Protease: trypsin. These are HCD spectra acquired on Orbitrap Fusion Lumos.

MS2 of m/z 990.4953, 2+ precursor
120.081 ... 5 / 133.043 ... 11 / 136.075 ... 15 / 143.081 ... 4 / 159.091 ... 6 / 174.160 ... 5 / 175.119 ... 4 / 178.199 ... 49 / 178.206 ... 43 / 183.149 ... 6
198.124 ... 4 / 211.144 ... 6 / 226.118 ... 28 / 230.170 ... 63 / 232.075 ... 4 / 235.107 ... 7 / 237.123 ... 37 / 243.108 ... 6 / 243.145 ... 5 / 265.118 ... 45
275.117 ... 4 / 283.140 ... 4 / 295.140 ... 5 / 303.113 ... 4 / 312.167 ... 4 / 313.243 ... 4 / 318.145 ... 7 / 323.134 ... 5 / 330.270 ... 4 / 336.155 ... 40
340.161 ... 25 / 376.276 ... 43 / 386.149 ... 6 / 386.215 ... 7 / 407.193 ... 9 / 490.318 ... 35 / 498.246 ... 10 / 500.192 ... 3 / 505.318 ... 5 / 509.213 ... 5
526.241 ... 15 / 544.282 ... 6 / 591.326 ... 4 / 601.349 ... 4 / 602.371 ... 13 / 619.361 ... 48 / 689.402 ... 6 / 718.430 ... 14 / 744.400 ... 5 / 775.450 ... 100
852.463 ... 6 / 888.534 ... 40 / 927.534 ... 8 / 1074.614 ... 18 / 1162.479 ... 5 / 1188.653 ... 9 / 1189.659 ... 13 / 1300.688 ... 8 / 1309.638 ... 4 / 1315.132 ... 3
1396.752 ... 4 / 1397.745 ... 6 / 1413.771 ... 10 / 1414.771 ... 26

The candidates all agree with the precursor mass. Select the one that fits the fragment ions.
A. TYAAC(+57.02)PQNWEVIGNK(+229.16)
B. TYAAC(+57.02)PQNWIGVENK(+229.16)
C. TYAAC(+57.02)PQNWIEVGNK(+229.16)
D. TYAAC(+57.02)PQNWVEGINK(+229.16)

Best fit: B
The b and y ions that match come to 9 for A, 12 for B, 10 for C and 9 for D.

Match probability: 0.99
Ions assigned:
ion	m/z
immonium C(cam)	133.043
immonium Y	136.075
internal-AA	143.081
immonium W	159.091
internal-PQ-CO	198.124
internal-PQ	226.118
cleaved tag	230.170
internal-AC(+57.02)	232.075
internal-YA	235.107
a2	237.123
internal-QN	243.108
b2	265.118
internal-AAC(+57.02)	303.113
b3-H2O	318.145
b3	336.155
internal-PQN	340.161
y1	376.276
internal-C(+57.02)PQ	386.149
b4	407.193
y2	490.318
internal-C(+57.02)PQN	500.192
internal-PQNW	526.241
y3-H2O	601.349
y3	619.361
y4	718.430
y5	775.450
y6	888.534
y7	1074.614
y8	1188.653
y8 isotope	1189.659
y10-NH3	1396.752
y10-NH3 isotope	1397.745
y10	1413.771